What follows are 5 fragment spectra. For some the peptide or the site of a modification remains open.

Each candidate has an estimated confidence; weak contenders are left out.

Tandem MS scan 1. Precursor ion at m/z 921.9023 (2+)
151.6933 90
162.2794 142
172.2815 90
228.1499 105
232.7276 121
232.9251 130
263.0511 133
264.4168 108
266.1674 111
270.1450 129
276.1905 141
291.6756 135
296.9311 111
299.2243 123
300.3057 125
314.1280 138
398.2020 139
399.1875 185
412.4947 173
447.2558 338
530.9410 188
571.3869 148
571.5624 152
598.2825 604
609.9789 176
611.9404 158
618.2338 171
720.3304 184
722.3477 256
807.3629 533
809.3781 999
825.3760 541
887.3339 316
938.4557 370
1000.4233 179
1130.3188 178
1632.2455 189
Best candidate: unknown

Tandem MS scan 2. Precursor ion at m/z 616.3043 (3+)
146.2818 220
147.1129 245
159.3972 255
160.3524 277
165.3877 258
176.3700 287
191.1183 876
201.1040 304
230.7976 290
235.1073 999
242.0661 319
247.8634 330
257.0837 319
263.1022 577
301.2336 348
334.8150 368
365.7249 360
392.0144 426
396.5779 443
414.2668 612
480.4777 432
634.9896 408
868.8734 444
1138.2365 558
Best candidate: no peptide assigned

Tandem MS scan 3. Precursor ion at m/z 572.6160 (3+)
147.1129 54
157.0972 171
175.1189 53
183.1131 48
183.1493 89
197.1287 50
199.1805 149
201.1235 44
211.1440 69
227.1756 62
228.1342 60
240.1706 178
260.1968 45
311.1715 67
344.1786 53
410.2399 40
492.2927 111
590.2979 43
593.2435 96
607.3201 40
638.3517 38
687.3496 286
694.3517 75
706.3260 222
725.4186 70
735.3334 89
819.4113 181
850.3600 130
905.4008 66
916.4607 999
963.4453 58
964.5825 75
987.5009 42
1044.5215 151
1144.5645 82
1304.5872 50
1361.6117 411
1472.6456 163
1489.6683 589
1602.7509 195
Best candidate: unidentified

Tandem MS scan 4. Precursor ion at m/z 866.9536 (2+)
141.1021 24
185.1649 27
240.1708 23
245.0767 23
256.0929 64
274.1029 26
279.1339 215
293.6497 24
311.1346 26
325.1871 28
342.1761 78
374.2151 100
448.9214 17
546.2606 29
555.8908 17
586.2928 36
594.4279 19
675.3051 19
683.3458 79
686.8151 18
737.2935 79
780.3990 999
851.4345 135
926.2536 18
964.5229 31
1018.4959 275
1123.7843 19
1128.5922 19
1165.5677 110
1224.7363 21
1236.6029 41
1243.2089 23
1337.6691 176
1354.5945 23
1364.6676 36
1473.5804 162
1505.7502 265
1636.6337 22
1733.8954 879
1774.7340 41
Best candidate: none found

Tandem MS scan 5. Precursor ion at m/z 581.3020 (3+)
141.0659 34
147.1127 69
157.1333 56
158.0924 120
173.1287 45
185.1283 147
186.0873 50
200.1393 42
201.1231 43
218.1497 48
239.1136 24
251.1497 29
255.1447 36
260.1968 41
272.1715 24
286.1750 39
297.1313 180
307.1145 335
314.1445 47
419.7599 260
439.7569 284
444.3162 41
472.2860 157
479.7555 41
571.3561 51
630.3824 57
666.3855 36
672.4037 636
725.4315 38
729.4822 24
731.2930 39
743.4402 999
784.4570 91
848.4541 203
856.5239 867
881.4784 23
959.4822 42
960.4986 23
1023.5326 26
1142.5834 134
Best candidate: no reliable match

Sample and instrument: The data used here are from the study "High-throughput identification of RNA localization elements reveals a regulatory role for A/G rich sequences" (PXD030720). Sample source (organism): Mus musculus. The proteins had been digested by trypsin. Instrument of acquisition: Q Exactive HF. Charge deconvolution was applied to those fragments whose charge was readable.